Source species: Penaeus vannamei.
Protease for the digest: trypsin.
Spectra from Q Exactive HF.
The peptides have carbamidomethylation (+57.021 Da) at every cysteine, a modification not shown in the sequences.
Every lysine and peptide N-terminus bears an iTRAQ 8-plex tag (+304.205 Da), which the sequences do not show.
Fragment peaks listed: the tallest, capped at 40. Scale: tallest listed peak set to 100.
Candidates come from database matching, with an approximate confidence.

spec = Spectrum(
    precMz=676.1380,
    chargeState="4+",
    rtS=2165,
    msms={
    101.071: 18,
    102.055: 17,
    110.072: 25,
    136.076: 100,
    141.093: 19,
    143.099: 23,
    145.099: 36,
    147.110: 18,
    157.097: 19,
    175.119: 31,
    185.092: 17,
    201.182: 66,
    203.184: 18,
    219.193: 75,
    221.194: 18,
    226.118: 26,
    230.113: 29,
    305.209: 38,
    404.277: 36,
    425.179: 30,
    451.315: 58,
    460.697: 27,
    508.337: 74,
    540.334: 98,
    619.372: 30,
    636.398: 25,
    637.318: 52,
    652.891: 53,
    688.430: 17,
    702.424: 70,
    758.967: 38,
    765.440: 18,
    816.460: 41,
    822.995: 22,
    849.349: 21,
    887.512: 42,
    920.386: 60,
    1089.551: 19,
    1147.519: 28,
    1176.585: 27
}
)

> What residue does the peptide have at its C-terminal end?
Residue: lysine (K).

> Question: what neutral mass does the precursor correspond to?
2700.523 Da, which is the difference m/z − 1.00728 multiplied by 4.

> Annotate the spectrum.
451.315 is y1, 508.337 is y2, 636.398 is y3, 765.440 is y4, 404.277 is b1, 540.334 is b4^2+, 652.891 is b6^2+, 702.424 is b7^2+, 758.967 is b8^2+, 822.995 is b9^2+, 887.512 is b10^2+, 619.372 is a3, 226.118 is int PQ, 101.071 is imm Q, 102.055 is imm E, 136.076 is imm Y, 305.209 is tag ion

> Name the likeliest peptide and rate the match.
VNEKPQVIQEYEQGK [firm]